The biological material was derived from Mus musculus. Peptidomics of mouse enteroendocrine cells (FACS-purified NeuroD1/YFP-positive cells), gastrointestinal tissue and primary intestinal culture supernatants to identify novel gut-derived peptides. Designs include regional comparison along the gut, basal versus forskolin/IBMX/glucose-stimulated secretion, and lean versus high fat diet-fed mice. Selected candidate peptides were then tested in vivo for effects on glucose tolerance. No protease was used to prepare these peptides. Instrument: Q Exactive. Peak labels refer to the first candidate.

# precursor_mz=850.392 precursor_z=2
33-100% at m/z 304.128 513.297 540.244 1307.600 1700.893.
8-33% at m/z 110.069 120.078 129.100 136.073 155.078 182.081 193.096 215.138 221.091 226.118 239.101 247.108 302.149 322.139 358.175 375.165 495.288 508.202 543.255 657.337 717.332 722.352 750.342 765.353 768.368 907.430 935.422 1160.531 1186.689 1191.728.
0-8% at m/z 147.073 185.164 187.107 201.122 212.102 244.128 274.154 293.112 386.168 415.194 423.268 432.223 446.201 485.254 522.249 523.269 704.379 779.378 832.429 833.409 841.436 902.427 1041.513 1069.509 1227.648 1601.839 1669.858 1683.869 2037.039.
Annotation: 120.078 -> immonium F, 136.073 -> immonium Y, 182.081 -> y1, 193.096 -> a2, 221.091 -> b2, 226.118 -> int QP, 239.101 -> y2, 302.149 -> int PGF, 304.128 -> b3-H2O, 322.139 -> b3, 358.175 -> int PPY, 375.165 -> b4-H2O, 386.168 -> y3, 415.194 -> int PPYG, 446.201 -> int PYGQ, 540.244 -> y5, 543.255 -> int PPYGQ, 722.352 -> a7, 750.342 -> b7, 765.353 -> y7, 907.430 -> a9, 935.422 -> b9, 1160.531 -> b11, 1307.600 -> y12
First choice: GYTAPPYGQPQPGFGY
Estimated confidence: near certain
Formula: C81H106N18O23 | Calculated monoisotopic mass: 1698.7678 Da | Intensity explained: 53% | Cleavages seen: 9 of 15 | Measured neutral mass: 1698.769 Da | Stretches of unproven order: G1-Y2, P5-Y7, G8-Q9, P10-Q11, P12-G13